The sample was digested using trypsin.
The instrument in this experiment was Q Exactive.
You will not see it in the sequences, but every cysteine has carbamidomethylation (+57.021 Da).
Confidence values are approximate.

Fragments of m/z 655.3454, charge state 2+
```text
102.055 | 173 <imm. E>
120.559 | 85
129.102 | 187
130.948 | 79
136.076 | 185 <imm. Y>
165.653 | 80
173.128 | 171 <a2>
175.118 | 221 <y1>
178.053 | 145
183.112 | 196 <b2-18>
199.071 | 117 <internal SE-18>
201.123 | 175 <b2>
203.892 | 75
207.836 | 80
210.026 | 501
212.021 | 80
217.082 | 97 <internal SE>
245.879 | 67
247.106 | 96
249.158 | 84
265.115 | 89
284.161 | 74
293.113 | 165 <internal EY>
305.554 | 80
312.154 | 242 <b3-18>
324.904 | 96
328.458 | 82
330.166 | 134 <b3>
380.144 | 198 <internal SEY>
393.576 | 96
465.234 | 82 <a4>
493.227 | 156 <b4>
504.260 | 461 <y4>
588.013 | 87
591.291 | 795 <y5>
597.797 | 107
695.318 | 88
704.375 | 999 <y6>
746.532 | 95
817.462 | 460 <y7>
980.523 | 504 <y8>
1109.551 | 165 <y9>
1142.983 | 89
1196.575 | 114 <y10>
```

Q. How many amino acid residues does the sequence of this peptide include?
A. Peptide length = 11 residues.

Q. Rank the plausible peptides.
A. LSEYLLSPMTR, very high, 99%

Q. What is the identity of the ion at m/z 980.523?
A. The ion y8 accounts for m/z 980.523: the last 8 residues (YLLSPMTR), charge 1+.